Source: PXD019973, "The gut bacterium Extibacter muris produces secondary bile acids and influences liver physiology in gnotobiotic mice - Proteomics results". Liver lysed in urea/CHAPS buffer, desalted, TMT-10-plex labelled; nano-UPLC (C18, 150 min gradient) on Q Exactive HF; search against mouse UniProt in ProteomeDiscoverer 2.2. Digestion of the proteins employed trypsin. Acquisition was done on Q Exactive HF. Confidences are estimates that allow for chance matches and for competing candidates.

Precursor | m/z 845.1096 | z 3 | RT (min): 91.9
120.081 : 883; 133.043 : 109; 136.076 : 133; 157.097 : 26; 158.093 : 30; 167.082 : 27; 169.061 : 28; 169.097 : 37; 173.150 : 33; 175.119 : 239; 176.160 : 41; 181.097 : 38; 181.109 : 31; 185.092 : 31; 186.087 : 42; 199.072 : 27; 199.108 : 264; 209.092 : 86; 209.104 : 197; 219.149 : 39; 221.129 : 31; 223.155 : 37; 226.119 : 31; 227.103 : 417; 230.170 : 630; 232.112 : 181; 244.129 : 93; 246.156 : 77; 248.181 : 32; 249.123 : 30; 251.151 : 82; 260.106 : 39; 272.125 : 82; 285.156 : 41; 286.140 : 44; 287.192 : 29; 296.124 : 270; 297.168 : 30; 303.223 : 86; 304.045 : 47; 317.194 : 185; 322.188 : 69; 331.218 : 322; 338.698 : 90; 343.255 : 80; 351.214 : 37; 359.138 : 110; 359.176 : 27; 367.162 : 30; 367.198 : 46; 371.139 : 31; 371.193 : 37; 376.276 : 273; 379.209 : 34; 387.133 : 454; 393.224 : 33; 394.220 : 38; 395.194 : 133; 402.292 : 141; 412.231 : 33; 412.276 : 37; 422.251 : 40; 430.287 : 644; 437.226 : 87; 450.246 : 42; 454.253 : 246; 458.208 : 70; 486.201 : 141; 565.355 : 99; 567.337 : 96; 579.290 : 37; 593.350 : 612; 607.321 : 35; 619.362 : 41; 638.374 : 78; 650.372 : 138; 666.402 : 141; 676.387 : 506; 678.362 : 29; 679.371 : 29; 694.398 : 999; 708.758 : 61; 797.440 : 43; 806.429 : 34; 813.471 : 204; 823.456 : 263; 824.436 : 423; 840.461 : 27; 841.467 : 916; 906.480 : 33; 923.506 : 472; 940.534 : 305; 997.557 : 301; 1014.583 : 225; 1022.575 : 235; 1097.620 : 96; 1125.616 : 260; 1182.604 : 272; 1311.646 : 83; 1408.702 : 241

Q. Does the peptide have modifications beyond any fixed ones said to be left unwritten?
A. Reportable modification: yes; a TMT 6/10/11-plex tag on the N-terminus and carbamidomethylation on C11.

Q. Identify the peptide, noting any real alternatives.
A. [TMT6plex]-TVYTFVGQPEC[Carbamidomethyl]VVEGALHAAR
Chance of being right: 0.99

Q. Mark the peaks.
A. 175.119 (y1), 246.156 (y2), 317.194 (y3), 454.253 (y4), 567.337 (y5), 638.374 (y6), 824.436 (y8), 923.506 (y9), 1022.575 (y10), 1182.604 (y11), 1311.646 (y12), 1408.702 (y13), 331.218 (b1), 430.287 (b2), 593.350 (b3), 694.398 (b4), 841.467 (b5), 940.534 (b6), 997.557 (b7), 1125.616 (b8), 158.093 (y1-NH3), 437.226 (y4-NH3), 678.362 (y7-NH3), 806.429 (y8-H2O), 906.480 (y9-NH3), 412.276 (b2-H2O), 676.387 (b4-H2O), 823.456 (b5-H2O), 303.223 (a1), 402.292 (a2), 565.355 (a3), 666.402 (a4), 813.471 (a5), 1097.620 (a8), 157.097 (VG internal), 181.109 (HA-CO internal), 186.087 (GQ internal), 199.108 (PE-CO internal), 209.092 (PE-H2O internal), 209.104 (HA internal), 221.129 (TF-CO internal), 223.155 (LH-CO internal), 226.119 (QP internal), 227.103 (PE internal), 232.112 (C[Carbamidomethyl]V-CO internal), 249.123 (TF internal), 251.151 (LH internal), 260.106 (C[Carbamidomethyl]V internal), 285.156 (VGQ internal), 286.140 (VEG internal), 322.188 (ALH internal), 359.176 (C[Carbamidomethyl]VV internal), 371.193 (EGAL internal), 379.209 (GALH internal), 387.133 (PEC[Carbamidomethyl] internal), 393.224 (ALHA internal), 486.201 (PEC[Carbamidomethyl]V internal), 120.081 (imm(F)), 133.043 (imm(C(cam))), 136.076 (imm(Y)), 230.170 (whole tag)

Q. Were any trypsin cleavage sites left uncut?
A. No site was missed.

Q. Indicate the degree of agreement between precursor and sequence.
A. Error in ppm: +2.8 (calculated m/z 845.1072).

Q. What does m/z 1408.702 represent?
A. Peak at m/z 1408.702, assigned y13: the last 13 residues (PECVVEGALHAAR), charge 1+.